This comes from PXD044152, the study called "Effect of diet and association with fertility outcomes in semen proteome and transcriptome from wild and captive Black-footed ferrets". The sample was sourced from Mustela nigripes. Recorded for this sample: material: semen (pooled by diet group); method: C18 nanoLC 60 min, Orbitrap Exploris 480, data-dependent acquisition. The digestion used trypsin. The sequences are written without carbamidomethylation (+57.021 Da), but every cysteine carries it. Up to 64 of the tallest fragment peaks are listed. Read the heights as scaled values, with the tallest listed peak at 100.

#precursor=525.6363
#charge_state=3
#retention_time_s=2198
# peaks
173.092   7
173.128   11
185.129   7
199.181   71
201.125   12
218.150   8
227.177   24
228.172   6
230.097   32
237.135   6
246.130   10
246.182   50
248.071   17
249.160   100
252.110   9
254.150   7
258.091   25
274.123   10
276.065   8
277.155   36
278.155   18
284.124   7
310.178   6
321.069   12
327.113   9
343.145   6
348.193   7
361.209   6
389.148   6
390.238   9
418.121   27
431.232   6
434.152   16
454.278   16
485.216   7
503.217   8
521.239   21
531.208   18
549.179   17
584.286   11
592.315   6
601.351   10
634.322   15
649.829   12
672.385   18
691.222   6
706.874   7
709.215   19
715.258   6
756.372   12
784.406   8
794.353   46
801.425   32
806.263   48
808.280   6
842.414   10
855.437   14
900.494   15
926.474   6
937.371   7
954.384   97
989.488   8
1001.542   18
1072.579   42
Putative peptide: IIYIATVEAFHVAK (confident)
Precursor mass error: +0.2 ppm | Matched intensity: 26% | Bond coverage: 10 of 13 | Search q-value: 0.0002 | Precursor neutral mass: 1573.887 Da
Interpreted peaks:
| m/z | ion |
|---|---|
| 199.181 | a2 |
| 1072.579 | y10 |
| 801.425 | y7 |
| 227.177 | b2 |
| 672.385 | y6 |
| 1001.542 | y9 |
| 454.278 | y4 |
| 900.494 | y8 |
| 201.125 | y2-NH3 |
| 601.351 | y5 |
| 390.238 | b3 |
| 218.150 | y2 |
| 784.406 | y7-NH3 |
| 348.193 | internal-YIA |
| 485.216 | internal-EAFH |